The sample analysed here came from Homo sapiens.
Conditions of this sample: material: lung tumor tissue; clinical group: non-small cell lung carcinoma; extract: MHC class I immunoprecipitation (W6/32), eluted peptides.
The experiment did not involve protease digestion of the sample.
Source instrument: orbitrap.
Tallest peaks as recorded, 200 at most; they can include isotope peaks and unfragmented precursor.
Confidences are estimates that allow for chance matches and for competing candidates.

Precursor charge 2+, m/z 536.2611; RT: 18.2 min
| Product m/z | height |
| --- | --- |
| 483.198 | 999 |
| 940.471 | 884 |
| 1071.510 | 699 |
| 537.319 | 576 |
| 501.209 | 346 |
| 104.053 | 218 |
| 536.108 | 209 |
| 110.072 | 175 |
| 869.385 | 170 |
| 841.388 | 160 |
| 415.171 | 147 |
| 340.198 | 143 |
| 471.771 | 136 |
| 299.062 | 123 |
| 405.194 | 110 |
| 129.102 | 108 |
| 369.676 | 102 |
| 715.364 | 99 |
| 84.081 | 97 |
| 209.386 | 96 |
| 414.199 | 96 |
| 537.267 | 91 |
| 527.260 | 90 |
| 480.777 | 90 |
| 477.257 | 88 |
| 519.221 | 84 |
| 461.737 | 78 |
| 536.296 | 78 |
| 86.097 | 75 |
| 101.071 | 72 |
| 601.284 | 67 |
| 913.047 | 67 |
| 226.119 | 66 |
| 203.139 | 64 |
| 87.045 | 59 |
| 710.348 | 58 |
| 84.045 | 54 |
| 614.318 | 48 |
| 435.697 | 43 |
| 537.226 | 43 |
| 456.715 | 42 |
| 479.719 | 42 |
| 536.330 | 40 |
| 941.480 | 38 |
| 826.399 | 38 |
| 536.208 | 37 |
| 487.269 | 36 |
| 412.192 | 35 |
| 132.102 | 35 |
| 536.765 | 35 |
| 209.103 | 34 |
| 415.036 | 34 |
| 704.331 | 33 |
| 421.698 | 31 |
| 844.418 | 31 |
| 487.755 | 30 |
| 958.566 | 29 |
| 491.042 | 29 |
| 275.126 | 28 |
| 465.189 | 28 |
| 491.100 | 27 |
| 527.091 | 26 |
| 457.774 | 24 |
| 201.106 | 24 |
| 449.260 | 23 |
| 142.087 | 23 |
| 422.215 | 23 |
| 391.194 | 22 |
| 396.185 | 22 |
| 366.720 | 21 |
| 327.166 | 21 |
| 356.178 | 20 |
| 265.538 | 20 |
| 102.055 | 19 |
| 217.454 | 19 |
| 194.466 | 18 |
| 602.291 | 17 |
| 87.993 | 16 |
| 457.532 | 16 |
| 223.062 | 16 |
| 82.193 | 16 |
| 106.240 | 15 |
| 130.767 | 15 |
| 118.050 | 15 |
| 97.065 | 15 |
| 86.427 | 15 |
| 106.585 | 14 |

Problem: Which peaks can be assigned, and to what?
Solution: 132.10 (y1+ +L), 203.14 (y2+ +A), 340.20 (y3+ +H), 477.26 (y4+ +H), 614.32 (y5+ +H), 715.36 (y6+ +T), 422.22 (y7++ +Q), 940.47 (y8+ +P), 869.39 (b7+), 826.40 (y7-NH3+), 461.74 (y8-H2O++), 201.11 (a2+), 841.39 (a7+), 527.26 (parent-H2O++), 1071.51 (parent+), 327.17 (internal-PQT), 601.28 (internal-PQTHH), 84.05 (immonium Q-NH3), 86.10 (immonium L/I), 101.07 (immonium Q), 104.05 (immonium M), 110.07 (immonium H), 602.29 (internal-PQTHH isotope), 941.48 (y8+ isotope)

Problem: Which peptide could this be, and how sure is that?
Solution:
1. MPQTHHHAL 0.99

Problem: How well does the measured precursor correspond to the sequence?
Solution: The theoretical m/z is 536.2613, which gives an error of -0.3 ppm.